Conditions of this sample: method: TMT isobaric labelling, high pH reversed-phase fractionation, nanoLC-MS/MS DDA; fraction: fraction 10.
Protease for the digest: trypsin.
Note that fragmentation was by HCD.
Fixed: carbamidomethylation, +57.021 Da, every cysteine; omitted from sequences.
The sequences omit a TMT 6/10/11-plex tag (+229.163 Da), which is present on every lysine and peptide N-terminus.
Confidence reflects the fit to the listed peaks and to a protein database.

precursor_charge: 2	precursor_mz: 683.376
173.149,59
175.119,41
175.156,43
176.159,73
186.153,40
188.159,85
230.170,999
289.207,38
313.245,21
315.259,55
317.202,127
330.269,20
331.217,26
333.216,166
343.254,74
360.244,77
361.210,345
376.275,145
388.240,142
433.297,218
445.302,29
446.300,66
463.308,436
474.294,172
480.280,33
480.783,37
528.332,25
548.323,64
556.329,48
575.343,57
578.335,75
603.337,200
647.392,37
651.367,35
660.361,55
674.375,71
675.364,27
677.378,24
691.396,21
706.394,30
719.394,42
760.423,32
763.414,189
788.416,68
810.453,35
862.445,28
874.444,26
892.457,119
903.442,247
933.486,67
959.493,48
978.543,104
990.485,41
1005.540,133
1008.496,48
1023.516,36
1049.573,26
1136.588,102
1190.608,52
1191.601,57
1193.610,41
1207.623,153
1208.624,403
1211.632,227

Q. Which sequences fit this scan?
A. {"MLEGQDSK": "99%"}

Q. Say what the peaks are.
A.
230.170,intact tag
463.308,y2
361.210,b1
903.442,b6
603.337,b3
763.414,y5
474.294,b2
333.216,a1
376.275,y1
1005.540,y7
892.457,y6
578.335,y3
674.375,precursor-H2O++
788.416,b5
446.300,a2
575.343,a3
660.361,b4
990.485,b7
760.423,a5
706.394,y4
445.302,y2-H2O
874.444,y6-H2O

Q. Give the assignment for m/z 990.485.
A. m/z 990.485 is b7: the first 7 residues (MLEGQDS), charge 1+.

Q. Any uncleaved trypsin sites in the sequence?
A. Zero.